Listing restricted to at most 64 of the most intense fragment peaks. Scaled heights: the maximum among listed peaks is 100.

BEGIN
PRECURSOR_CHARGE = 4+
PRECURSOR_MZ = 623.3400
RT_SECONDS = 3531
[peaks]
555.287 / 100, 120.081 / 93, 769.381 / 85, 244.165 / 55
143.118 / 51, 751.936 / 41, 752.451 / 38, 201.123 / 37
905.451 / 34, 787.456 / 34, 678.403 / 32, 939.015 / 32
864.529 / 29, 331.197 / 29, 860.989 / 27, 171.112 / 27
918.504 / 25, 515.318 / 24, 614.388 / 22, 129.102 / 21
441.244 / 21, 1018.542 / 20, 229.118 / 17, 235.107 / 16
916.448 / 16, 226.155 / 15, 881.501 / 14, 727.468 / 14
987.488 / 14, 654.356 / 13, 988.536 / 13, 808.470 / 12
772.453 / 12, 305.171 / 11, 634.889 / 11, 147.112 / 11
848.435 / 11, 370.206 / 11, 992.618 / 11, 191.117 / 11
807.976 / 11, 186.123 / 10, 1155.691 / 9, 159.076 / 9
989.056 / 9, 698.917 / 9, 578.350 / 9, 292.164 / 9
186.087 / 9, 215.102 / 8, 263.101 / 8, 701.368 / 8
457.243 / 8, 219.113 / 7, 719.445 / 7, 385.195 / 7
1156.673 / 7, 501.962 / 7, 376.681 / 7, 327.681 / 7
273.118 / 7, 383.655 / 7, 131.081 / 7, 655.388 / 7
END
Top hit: (+42.01)-GLASANVDFAFSLYKHLVALSPK
Assignment confidence: almost certain
Modified residues: acetylation on the N-terminus; Formula: C117H180N28O32; Protein match: Corticosteroid-binding globulin (SERPINA6, P08185); Position in protein: 38-60; Observed mass: 2489.331 Da
What each peak is: 120.081 imm F; 244.165 y2; 751.936 y13²⁺; 787.456 y14²⁺; 678.403 y12²⁺; 864.529 y8; 331.197 y3; 860.989 y15²⁺; 918.504 y16²⁺; 515.318 y5; 614.388 y6; 129.102 y1-H2O; 226.155 y2-H2O; 727.468 y7; 634.889 y11²⁺; 147.112 y1; 992.618 y9; 1155.691 y10; 578.350 y10²⁺; 273.118 SAN internal

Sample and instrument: Organism(s): Homo sapiens. Digestion protease: trypsin. The spectra were recorded with HCD fragmentation.